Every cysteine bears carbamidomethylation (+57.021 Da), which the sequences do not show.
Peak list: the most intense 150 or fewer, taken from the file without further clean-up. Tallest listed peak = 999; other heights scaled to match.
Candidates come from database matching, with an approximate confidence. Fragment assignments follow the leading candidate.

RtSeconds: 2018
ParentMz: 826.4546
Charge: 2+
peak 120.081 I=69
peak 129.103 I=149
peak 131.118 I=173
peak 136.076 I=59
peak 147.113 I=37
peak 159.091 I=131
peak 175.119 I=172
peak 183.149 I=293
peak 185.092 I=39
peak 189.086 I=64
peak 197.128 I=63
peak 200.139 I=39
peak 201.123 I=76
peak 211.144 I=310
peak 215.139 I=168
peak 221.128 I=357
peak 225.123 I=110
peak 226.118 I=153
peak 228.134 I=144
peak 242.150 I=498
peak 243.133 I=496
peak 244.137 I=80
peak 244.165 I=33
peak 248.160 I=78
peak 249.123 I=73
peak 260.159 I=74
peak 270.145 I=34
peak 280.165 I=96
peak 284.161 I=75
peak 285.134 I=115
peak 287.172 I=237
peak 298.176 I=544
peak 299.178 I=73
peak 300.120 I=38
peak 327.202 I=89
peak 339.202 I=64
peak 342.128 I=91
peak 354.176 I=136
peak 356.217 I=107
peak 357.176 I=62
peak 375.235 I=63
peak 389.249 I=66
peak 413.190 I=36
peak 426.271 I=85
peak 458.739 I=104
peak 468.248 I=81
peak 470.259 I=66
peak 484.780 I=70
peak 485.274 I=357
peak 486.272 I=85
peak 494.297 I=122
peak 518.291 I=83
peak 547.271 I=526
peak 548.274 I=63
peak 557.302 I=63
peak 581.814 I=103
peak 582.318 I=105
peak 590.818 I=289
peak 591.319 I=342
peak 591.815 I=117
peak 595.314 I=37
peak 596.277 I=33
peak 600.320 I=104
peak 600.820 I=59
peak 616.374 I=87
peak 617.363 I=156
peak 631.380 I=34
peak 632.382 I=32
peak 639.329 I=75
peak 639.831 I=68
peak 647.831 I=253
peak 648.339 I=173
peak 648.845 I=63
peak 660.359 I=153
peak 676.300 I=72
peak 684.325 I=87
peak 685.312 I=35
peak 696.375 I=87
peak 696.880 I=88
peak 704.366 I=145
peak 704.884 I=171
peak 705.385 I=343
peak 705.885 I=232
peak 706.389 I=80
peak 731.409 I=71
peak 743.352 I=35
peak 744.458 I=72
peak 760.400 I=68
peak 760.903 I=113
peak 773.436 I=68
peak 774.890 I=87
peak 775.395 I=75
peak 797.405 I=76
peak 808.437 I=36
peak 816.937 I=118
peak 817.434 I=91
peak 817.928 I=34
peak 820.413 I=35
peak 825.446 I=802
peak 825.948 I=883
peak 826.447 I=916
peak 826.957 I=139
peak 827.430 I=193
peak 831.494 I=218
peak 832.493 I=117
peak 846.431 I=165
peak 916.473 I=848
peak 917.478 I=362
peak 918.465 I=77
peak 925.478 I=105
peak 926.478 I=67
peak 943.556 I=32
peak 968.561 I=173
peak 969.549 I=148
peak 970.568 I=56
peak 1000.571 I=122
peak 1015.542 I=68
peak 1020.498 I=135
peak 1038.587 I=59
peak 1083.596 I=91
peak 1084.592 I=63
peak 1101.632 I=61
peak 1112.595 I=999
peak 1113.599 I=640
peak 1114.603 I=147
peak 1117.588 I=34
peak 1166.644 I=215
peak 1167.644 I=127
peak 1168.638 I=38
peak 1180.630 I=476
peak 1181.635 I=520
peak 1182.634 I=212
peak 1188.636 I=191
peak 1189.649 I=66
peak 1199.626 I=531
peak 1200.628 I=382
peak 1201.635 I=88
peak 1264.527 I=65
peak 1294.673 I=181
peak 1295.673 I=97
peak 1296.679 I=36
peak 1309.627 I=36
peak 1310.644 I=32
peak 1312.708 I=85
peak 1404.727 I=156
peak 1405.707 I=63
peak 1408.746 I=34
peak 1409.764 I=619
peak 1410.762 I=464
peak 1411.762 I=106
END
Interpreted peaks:
| m/z | ion |
|---|---|
| 175.119 | y1 |
| 375.235 | y3 |
| 617.363 | y5 |
| 916.473 | y8 |
| 458.739 | y8++ |
| 1015.542 | y9 |
| 1112.595 | y10 |
| 1199.626 | y11 |
| 600.320 | y11++ |
| 1312.708 | y12 |
| 1409.764 | y13 |
| 705.385 | y13++ |
| 242.150 | b2 |
| 339.202 | b3 |
| 696.375 | y13-H2O++ |
| 760.903 | y14-NH3++ |
| 225.123 | b2-NH3 |
| 280.165 | int(PLS-H2O) |
| 284.161 | int(SPV) |
| 298.176 | int(PLS) |
| 300.120 | int(PSD) |
| 356.217 | int(IEI) |
| 494.297 | int(PLSPV) |
| 299.178 | int(PLS) isotope |
| 600.820 | y11++ isotope |
| 696.880 | y13-H2O++ isotope |
| 705.885 | y13++ isotope |
| 706.389 | y13++ 2nd isotope |
| 917.478 | y8 isotope |
| 1113.599 | y10 isotope |
| 1114.603 | y10 2nd isotope |
| 1200.628 | y11 isotope |
| 1201.635 | y11 2nd isotope |
| 1410.762 | y13 isotope |
| 1411.762 | y13 2nd isotope |
Candidate: LQPLSPVPSDIEISR with an M+1 precursor
Match probability: 90%
Could also be: -
Mods: none; Elemental formula: C73H123N19O24; Theoretical neutral mass: 1649.8988 Da; Intensity explained: 35%; Backbone bonds with an ion: 9 of 14; Source protein: Monofunctional C1-tetrahydrofolate synthase, mitochondrial (MTHFD1L, Q6UB35); Position in protein: 353-367; Taxon: Homo sapiens; Precursor neutral mass: 1650.895 Da (M+1 peak); Residues the ladder does not order: L1-Q2, P8-D10, I11-E12, I13-S14

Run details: The biological source of the sample is Homo sapiens. Method used for fragmentation: HCD.